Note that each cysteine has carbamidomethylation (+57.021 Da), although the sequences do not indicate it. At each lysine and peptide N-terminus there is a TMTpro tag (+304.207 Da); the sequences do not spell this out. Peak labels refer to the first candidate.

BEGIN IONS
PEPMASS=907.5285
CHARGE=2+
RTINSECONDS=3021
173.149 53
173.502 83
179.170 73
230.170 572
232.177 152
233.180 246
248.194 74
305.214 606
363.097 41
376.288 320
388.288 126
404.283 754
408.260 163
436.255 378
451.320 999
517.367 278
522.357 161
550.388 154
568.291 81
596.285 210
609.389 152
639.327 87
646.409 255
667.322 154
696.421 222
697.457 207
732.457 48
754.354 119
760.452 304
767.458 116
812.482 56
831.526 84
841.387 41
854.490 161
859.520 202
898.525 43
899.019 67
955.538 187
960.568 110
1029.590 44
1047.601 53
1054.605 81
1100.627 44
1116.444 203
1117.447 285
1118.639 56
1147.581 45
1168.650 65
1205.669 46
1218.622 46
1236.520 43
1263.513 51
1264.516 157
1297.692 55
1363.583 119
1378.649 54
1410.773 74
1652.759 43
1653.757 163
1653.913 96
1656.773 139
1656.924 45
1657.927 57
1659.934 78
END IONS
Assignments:
| m/z | ion |
|---|---|
| 451.32 | y1 |
| 522.36 | y2 |
| 609.39 | y3 |
| 696.42 | y4 |
| 767.46 | y5 |
| 854.49 | y6 |
| 955.54 | y7 |
| 1054.61 | y8 |
| 1168.65 | y9 |
| 1297.69 | y10 |
| 1410.77 | y11 |
| 404.28 | b1 |
| 517.37 | b2 |
| 646.41 | b3 |
| 760.45 | b4 |
| 859.52 | b5 |
| 960.57 | b6 |
| 1047.60 | b7 |
| 1118.64 | b8 |
| 1205.67 | b9 |
| 1029.59 | b7-H2O |
| 1100.63 | b8-H2O |
| 376.29 | a1 |
| 732.46 | a4 |
| 831.53 | a5 |
| 898.53 | parent-H2O++ |
| 899.02 | parent-NH3++ |
| 305.21 | whole tag |
Best hit: VIENVTSASSAK, confident
Modifications: only the fixed ones | Molecular formula: C66[13C]14H138N16[15N]4O26 | Theoretical neutral mass: 1813.0442 Da | Precursor mass error: -1.0 ppm | Explained intensity: 54% | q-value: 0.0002 | Order not shown by the fragments: none
Looks chimeric with: MCASSCDFVK/2 at m/z 906.95, with y2 550.39, b2 596.29, b3 667.32, y3 697.46, b4 754.35, y4 812.48, b5 841.39, b7 1116.44, b8 1263.51

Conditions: organism=Rattus norvegicus. Sample details: material: whole brain. Protein cleavage by trypsin. For these measurements the instrument was Orbitrap Fusion and fragmentation was done by HCD.